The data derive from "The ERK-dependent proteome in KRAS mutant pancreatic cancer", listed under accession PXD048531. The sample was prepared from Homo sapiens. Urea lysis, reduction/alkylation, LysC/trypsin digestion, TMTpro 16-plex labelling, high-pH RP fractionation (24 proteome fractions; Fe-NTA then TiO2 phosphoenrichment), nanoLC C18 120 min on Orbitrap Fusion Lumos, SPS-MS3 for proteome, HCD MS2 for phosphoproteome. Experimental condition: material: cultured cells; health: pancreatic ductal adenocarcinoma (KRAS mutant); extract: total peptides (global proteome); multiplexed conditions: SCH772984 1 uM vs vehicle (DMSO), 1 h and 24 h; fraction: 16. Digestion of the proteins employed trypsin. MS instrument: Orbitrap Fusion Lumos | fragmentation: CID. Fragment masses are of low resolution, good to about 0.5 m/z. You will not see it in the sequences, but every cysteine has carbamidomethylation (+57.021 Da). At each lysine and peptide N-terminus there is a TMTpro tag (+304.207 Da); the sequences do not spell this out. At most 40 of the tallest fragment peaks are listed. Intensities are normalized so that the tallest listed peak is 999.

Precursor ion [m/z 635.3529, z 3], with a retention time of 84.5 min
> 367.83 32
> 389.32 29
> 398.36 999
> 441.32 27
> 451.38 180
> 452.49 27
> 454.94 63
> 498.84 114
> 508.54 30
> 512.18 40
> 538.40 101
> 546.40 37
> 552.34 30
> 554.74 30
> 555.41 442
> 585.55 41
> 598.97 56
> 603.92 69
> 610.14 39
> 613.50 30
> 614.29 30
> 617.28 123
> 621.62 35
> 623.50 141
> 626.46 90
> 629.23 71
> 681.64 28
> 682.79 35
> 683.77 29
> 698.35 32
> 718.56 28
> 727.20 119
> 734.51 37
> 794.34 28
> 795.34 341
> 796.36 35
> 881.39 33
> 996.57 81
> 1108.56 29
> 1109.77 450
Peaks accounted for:
451.38	y1+ +K
538.40	y2+ +S
698.35	y3+ +C
795.34	y4+ +P
398.36	y4++
454.94	y5++ +L
734.51	b4+
881.39	b5+ +F
441.32	b5++
996.57	b6+ +D
498.84	b6++
1109.77	b7+ +L
555.41	b7++
603.92	b8++ +P
727.20	b10++ +CS
546.40	b7-H2O++
718.56	b10-H2O++
452.49	y1+ isotope
796.36	y4+ isotope
Top candidate: TSQLFDLPCSK - 0.99
Formula: C72[13C]14H140N16[15N]4O25S | Theoretical neutral mass: 1903.0370 Da | Precursor error: -0.1 ppm | Matched intensity: 76% | Bond coverage: 7 of 10 | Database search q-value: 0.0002 | Protein: Ataxin-1 (ATXN1, P54253) | Residues whose order the peaks leave open: T1-L4